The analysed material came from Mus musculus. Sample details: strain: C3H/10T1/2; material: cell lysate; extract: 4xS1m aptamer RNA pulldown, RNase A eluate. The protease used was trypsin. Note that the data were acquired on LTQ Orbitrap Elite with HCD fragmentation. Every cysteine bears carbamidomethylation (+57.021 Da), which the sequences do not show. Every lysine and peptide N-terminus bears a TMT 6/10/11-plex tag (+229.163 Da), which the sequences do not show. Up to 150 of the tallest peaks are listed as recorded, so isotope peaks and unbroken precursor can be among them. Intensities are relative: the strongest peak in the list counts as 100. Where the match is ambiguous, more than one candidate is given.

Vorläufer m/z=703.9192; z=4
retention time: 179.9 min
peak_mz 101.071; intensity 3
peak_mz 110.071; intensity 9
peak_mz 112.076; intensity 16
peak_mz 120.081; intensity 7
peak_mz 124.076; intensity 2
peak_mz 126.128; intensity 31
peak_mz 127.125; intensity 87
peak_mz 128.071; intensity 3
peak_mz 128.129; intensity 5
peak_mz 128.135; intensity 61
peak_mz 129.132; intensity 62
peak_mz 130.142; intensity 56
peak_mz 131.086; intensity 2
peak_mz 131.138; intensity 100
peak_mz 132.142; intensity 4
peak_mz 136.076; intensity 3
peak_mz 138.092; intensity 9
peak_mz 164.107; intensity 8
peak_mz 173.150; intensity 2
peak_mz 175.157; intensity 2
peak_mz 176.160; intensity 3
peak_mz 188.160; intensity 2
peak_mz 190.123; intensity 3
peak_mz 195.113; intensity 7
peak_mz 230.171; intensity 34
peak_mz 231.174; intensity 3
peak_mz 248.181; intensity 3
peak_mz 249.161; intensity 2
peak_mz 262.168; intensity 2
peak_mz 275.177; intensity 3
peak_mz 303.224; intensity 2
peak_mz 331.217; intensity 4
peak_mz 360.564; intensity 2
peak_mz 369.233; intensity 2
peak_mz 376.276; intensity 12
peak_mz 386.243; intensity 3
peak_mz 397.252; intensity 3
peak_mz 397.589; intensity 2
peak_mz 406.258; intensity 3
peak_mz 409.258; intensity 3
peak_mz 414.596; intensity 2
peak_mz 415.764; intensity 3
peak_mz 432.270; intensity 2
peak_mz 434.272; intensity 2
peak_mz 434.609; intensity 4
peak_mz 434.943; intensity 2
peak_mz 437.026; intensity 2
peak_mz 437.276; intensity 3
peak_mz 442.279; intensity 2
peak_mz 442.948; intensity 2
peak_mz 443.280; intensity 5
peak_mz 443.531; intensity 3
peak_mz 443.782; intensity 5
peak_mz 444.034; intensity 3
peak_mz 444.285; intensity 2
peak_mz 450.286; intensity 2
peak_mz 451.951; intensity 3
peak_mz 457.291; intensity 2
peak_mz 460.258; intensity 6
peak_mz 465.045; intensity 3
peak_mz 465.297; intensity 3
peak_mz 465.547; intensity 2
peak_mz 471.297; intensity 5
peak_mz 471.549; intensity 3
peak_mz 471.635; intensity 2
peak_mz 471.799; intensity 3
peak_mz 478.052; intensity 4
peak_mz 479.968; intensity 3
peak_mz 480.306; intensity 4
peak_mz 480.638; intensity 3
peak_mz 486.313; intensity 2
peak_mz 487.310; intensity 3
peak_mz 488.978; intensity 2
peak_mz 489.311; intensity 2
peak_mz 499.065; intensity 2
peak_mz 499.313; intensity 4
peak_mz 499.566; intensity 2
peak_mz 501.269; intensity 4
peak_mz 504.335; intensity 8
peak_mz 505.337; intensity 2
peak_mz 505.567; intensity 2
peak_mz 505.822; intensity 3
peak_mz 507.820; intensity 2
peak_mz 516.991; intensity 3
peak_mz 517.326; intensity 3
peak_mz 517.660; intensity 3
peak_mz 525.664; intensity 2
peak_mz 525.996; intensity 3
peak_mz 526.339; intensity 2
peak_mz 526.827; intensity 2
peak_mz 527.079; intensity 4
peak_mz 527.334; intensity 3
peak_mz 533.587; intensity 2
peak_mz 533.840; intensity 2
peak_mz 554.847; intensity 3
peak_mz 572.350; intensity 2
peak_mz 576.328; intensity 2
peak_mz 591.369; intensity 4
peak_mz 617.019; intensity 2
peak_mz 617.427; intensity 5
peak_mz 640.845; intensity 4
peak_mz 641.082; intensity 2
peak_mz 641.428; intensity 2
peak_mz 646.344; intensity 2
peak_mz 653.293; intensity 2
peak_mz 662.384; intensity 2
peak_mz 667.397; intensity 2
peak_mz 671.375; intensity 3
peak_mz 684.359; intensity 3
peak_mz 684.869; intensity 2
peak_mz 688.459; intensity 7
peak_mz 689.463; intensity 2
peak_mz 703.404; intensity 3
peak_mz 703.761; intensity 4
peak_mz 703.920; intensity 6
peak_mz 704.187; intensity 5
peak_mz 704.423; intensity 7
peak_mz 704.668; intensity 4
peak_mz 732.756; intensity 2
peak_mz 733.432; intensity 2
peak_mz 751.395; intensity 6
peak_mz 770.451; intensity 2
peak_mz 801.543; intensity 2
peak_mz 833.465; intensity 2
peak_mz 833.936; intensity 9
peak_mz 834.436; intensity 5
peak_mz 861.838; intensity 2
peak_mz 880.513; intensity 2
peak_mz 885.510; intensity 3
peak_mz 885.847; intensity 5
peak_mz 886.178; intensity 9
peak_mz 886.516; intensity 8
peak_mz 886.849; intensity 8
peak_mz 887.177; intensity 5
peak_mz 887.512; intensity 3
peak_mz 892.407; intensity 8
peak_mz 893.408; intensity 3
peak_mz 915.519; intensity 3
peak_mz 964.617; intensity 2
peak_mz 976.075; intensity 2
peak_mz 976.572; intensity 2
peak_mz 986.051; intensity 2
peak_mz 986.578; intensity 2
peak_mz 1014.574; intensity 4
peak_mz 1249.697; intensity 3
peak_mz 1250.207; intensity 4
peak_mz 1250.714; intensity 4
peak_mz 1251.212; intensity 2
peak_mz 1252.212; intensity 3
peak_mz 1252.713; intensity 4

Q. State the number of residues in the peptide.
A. Length: 15 residues.

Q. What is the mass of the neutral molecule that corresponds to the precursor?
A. In daltons, 2811.648, from (m/z − 1.00728) × 4.

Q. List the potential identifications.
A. TEWMDLKKEYLALQK
Confidence: 99%
Other possibilities: none close

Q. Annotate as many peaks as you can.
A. 376.276 (y1) | 504.335 (y2) | 617.427 (y3) | 688.459 (y4) | 801.543 (y5) | 964.617 (y6) | 641.082 (y10(3+)) | 331.217 (b1) | 460.258 (b2) | 646.344 (b3) | 892.407 (b5) | 617.019 (b9(3+)) | 671.375 (b10(3+)) | 732.756 (b12(3+)) | 770.451 (b13(3+)) | 487.310 (y2-NH3) | 303.224 (a1) | 432.270 (a2) | 703.920 (precursor(4+)) | 101.071 (imm. Q) | 136.076 (imm. Y) | 230.171 (whole tag) | 126.128 (reporter) | 127.125 (reporter) | 128.129 (reporter) | 128.135 (reporter) | 129.132 (reporter) | 130.142 (reporter) | 131.138 (reporter) | 132.142 (reporter 13C) | 231.174 (whole tag 13C) | 505.337 (y2 13C) | 689.463 (y4 13C) | 893.408 (b5 13C)